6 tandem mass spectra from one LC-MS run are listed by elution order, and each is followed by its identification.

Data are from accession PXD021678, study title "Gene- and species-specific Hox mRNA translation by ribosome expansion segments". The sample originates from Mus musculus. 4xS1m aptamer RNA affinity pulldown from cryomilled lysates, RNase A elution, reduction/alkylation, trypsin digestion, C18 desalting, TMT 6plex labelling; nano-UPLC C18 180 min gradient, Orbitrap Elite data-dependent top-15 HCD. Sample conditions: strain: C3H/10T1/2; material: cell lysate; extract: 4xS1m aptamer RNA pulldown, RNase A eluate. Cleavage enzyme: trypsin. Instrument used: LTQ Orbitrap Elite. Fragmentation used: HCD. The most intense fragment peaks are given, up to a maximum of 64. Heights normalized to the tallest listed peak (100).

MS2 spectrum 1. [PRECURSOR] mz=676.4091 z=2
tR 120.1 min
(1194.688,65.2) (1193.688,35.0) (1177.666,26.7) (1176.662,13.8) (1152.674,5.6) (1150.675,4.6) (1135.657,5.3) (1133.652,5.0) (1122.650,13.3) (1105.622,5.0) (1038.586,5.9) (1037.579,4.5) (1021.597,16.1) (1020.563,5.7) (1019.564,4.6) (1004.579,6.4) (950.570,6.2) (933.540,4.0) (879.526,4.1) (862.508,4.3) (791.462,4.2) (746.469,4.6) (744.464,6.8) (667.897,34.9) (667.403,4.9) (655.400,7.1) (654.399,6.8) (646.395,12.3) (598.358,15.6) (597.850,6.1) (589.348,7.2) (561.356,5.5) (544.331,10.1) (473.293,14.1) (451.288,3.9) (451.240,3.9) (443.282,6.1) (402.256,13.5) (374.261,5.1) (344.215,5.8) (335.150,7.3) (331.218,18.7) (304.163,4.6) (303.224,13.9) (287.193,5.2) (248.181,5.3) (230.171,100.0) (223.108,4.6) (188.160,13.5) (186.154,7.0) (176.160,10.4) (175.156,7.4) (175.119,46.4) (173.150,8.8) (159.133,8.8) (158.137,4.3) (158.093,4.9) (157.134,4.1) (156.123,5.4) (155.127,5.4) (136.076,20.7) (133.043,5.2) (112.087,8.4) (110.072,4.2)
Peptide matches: {"(tmt)-TAAAK(tmt)FER": "99%"}
Assignments: immonium R-NH3 = 112.087; y1-NH3 = 158.093; y1 = 175.119; intact tag = 230.171; a1 = 303.224; y2 = 304.163; b1 = 331.218; a2 = 374.261; b2 = 402.256; b3 = 473.293; b4 = 544.331; b7++ = 589.348; p-H2O++ = 667.403; p-NH3++ = 667.897; y4-NH3 = 791.462; y5-NH3 = 862.508; y5 = 879.526; y6-NH3 = 933.540; y6 = 950.570; y7-NH3 = 1004.579; y7 = 1021.597

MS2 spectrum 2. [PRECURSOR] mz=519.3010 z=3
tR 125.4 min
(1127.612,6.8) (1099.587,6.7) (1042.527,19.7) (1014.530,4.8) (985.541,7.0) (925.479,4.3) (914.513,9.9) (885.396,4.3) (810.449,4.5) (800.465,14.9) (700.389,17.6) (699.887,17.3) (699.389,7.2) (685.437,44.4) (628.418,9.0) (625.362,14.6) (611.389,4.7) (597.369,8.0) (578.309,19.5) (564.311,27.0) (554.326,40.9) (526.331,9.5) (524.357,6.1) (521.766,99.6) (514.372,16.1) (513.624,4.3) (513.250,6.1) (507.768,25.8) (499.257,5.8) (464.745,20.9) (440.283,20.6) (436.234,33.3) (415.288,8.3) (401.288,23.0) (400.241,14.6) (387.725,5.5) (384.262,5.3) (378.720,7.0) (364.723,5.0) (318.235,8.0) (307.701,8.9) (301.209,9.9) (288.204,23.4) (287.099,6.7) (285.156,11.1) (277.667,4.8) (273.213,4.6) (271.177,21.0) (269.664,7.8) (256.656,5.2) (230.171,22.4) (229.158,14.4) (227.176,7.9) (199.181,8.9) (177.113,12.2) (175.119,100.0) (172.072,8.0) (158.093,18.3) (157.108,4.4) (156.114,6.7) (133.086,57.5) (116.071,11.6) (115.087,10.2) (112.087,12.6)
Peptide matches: {"(tmt)-ARNANN(deam)GNLLLR": "99%"}
Assignments: immonium R-NH3 = 112.087; y1-H2O = 157.108; y1-NH3 = 158.093; int(GN) = 172.072; y1 = 175.119; int(LL-CO) = 199.181; int(LL) = 227.176; b2++ = 229.158; intact tag = 230.171; y2-NH3 = 271.177; a1 = 273.213; b3-NH3++ = 277.667; int(GNL) = 285.156; int(NN(deam)G) = 287.099; y2 = 288.204; b1 = 301.209; b5++ = 378.720; y3-NH3 = 384.262; y3 = 401.288; b6++ = 436.234; b2-NH3 = 440.283; b7++ = 464.745; b8-NH3++ = 513.250; p-NH3+++ = 513.624; y4 = 514.372; b8++ = 521.766; b3-NH3 = 554.326; b9++ = 578.309; y5-NH3 = 611.389; b4-NH3 = 625.362; y5 = 628.418; y6 = 685.437; y7 = 800.465; y8 = 914.513; y9 = 985.541; a8 = 1014.530; b8 = 1042.527; y10 = 1099.587

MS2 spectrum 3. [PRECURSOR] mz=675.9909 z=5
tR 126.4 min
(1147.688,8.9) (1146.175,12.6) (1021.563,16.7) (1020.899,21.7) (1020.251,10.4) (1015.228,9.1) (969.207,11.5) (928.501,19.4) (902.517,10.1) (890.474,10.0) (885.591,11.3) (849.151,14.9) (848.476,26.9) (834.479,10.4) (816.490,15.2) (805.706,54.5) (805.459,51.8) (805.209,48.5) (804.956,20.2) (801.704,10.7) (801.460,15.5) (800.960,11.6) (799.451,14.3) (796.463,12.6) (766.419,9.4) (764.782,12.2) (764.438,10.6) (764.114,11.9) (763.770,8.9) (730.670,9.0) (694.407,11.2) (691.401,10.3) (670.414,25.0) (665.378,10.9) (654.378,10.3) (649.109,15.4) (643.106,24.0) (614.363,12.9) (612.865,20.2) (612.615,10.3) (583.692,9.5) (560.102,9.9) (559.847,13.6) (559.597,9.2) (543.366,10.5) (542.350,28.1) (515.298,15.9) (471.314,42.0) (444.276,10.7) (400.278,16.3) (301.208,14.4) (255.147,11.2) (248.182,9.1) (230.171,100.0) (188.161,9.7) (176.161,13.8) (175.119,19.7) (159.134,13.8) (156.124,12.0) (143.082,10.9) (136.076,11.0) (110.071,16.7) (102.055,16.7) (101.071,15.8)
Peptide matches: {"(tmt)-AVAAQEEPDK(tmt)EGK(tmt)EK(tmt)PHVGVSPR at M+1": "99%"}
Assignments: immonium Q = 101.071; immonium E = 102.055; immonium H = 110.071; y1 = 175.119; intact tag = 230.171; y2-NH3 = 255.147; b1 = 301.208; b2 = 400.278; b3 = 471.314; y5 = 515.298; b4 = 542.350; y12+++ = 583.692; y6 = 614.363; b5 = 670.414; b6 = 799.451; y16+++ = 816.490; y8 = 848.476; y18+++ = 902.517; b7 = 928.501

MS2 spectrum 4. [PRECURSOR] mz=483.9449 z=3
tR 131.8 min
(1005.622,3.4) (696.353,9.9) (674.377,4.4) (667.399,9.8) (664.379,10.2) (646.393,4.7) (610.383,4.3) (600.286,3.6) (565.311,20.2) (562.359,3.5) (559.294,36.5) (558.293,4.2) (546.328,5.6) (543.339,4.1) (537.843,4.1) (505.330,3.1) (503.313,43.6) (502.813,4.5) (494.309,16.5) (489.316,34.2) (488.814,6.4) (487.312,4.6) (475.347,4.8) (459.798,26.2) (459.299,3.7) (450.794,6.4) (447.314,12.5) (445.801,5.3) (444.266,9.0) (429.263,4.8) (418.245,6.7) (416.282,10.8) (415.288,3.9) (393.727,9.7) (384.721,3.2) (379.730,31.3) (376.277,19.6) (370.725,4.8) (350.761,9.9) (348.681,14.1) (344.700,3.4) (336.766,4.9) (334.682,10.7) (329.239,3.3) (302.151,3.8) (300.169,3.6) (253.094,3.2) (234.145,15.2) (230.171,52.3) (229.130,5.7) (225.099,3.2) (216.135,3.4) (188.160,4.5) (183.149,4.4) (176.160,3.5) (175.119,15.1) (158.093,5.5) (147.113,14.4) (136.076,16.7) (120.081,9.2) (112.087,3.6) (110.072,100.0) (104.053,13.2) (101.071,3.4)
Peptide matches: {"FK(tmt)GSHVFTAAR": "85%", "none of these": "15%"}
Assignments: immonium H = 110.072; immonium R-NH3 = 112.087; immonium F = 120.081; y1-NH3 = 158.093; y1 = 175.119; y2-NH3 = 229.130; intact tag = 230.171; y3-NH3 = 300.169; b5-H2O++ = 384.721; b5++ = 393.727; y4 = 418.245; b2 = 505.330; b3 = 562.359; y5 = 565.311; y6 = 664.379

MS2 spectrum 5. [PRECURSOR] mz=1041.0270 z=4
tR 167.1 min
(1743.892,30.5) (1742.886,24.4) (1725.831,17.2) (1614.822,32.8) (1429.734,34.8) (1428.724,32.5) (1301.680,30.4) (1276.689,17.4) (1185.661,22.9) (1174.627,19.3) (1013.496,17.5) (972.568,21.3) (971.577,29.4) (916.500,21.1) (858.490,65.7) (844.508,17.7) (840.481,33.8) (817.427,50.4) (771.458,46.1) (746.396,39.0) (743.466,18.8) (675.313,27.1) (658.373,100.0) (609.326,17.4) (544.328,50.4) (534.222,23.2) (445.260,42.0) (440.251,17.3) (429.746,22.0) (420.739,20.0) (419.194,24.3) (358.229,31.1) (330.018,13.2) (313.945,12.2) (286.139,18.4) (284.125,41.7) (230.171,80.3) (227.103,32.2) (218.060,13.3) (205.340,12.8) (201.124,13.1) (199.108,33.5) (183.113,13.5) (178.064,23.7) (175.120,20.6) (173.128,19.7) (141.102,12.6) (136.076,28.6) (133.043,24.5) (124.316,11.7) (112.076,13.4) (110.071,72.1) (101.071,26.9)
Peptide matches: {"(tmt)-QSVNISLSGC(cam)QPAPEGYSPTLQWQQQQVAHFSTVR at M+3": "90%"}
Assignments: immonium Q = 101.071; immonium H = 110.071; immonium C(cam) = 133.043; immonium Y = 136.076; int(IS-CO) = 173.128; y1 = 175.120; int(IS-H2O) = 183.113; int(PT) = 199.108; int(IS) = 201.124; int(GC(cam)) = 218.060; int(PE) = 227.103; intact tag = 230.171; int(PEG) = 284.125; int(SPT) = 286.139; b1 = 358.229; int(PTLQ) = 440.251; b2 = 445.260; int(PEGYS) = 534.222; b3 = 544.328; y5 = 609.326; b4 = 658.373; a5 = 743.466; y6 = 746.396; b5 = 771.458; y7 = 817.427; b6-H2O = 840.481; b6 = 858.490; y8 = 916.500; b7 = 971.577; y12 = 1428.724; y12 13C = 1429.734; y13 = 1614.822; y14-NH3 = 1725.831; y14 = 1742.886; y14 13C = 1743.892

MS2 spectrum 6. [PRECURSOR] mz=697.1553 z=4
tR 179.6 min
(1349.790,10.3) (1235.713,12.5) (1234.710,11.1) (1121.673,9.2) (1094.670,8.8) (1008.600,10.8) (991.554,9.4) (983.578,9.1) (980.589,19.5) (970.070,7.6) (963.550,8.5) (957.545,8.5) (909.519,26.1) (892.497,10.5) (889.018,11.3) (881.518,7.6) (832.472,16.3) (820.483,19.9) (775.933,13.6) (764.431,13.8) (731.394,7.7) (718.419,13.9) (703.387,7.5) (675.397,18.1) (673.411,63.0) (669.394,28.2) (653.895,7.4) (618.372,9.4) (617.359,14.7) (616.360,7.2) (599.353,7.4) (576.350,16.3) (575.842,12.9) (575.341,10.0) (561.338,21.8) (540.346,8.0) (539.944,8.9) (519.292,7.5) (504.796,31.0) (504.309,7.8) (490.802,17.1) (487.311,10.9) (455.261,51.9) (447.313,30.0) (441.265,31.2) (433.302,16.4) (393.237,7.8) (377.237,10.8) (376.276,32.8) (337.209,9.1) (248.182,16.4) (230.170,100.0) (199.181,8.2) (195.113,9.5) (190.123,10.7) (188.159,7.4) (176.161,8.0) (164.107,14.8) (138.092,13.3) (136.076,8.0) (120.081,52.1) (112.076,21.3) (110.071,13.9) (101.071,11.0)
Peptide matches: {"(tmt)-RFTFQVLIDEK(tmt)EFPEAK(tmt) at M+1": "99%"}
Assignments: immonium Q = 101.071; immonium F = 120.081; intact tag = 230.170; y4++ = 337.209; y1 = 376.276; y2 = 447.313; b5++ = 455.261; int(EK(tmt)) = 487.311; b6++ = 504.796; b7++ = 561.338; y3 = 576.350; b3-NH3 = 617.359; y7++ = 653.895; y4 = 673.411; b9++ = 675.397; y8++ = 718.419; b10-NH3++ = 731.394; b4-NH3 = 764.431; y9++ = 775.933; y5 = 820.483; y10++ = 832.472; a5 = 881.518; y11++ = 889.018; b5-NH3 = 892.497; b5 = 909.519; a6 = 980.589; b6-NH3 = 991.554; b6 = 1008.600; b7 = 1121.673; b9 = 1349.790